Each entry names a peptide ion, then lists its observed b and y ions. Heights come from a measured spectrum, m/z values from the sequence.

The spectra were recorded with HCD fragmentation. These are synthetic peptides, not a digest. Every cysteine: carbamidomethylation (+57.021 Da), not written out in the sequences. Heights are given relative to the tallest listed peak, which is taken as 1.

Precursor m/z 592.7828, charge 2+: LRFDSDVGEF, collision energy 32
166.086|0.660 (y1+)
270.192|0.030 (b2+)
295.129|0.020 (y2+)
352.150|0.010 (y3+)
367.677|0.030 (b6++)
532.288|0.110 (b4+)
619.320|0.030 (b5+)
734.347|1.000 (b6+)
833.415|0.250 (b7+)
890.437|0.490 (b8+)
1019.479|0.390 (b9+)

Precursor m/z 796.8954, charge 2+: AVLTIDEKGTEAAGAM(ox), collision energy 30
166.053|1.000 (y1+)
171.113|0.240 (b2+)
237.090|0.330 (y2+)
284.197|0.130 (b3+)
294.112|0.360 (y3+)
365.149|0.210 (y4+)
385.245|0.160 (b4+)
436.186|0.080 (y5+)
498.329|0.040 (b5+)
565.229|0.030 (y6+)
579.306|0.020 (b11++)
613.356|0.030 (b6+)
614.825|0.030 (b12++)
650.343|0.020 (b13++)
723.298|0.020 (y8+)
742.398|0.040 (b7+)
851.393|0.060 (y9+)
870.493|0.020 (b8+)
927.515|0.020 (b9+)
980.435|0.070 (y10+)
1028.562|0.060 (b10+)
1095.462|0.210 (y11+)
1157.605|0.050 (b11+)
1208.546|0.120 (y12+)
1228.642|0.050 (b12+)
1299.679|0.070 (b13+)
1309.594|0.140 (y13+)
1356.701|0.030 (b14+)
1422.678|0.030 (y14+)

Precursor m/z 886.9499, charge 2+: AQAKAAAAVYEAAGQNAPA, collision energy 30
136.074|0.060 (imm Y)
187.108|1.000 (y2+)
200.103|0.080 (b2+)
258.145|0.120 (y3+)
271.140|0.070 (b3+)
372.188|0.040 (y4+)
391.730|0.030 (b9++)
470.272|0.080 (b5+)
473.261|0.040 (b10++)
537.783|0.070 (b11++)
541.309|0.090 (b6+)
573.301|0.160 (b12++)
612.346|0.100 (b7+)
683.383|0.100 (b8+)
758.381|0.030 (b16++)
782.452|0.220 (b9+)
793.900|0.160 (b17++)
945.515|0.070 (b10+)
1074.558|0.080 (b11+)
1145.595|0.080 (b12+)
1216.632|0.080 (b13+)
1586.792|0.060 (b17+)

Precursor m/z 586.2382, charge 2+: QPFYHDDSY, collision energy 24
182.081|1.000 (y1+)
269.113|0.340 (y2+)
384.140|0.020 (y3+)
473.682|0.090 (y7++)
495.701|0.070 (b8++)
499.167|0.020 (y4+)
522.209|0.050 (y8++)
636.226|0.130 (y5+)
799.289|0.140 (y6+)
946.358|0.120 (y7+)
990.395|0.020 (b8+)
1043.411|0.020 (y8+)

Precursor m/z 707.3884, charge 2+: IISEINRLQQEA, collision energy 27
227.175|0.480 (b2+)
314.207|0.110 (b3+)
347.156|0.170 (y3+)
443.250|0.150 (b4+)
598.343|0.190 (b10++)
662.865|0.260 (b11++)
826.478|0.130 (b7+)
858.443|0.340 (y7+)
939.562|0.230 (b8+)
971.527|0.180 (y8+)
1067.621|0.390 (b9+)
1100.569|0.120 (y9+)
1187.601|1.000 (y10+)
1195.679|0.180 (b10+)

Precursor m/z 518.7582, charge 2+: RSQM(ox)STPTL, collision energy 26
132.102|0.060 (y1+)
233.150|0.040 (y2+)
260.121|0.020 (b4++)
330.202|0.540 (y3+)
354.161|0.030 (b6++)
372.199|0.010 (b3+)
431.250|0.020 (y4+)
453.211|0.060 (b8++)
519.234|0.060 (b4+)
606.266|0.040 (b5+)
707.314|1.000 (b6+)
905.415|0.130 (b8+)

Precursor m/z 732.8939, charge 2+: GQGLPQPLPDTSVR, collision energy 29
175.119|0.030 (y1+)
186.087|0.180 (b2+)
243.109|0.660 (b3+)
356.193|0.160 (b4+)
361.219|0.010 (y3+)
442.745|0.030 (y8++)
453.246|0.020 (b5+)
462.267|0.120 (y4+)
555.301|0.330 (y10++)
581.304|0.050 (b6+)
611.843|0.020 (y11++)
674.347|0.240 (y6+)
787.431|0.020 (y7+)
791.441|0.020 (b8+)
884.484|0.870 (y8+)
1012.542|0.030 (y9+)
1109.595|1.000 (y10+)
1279.700|0.030 (y12+)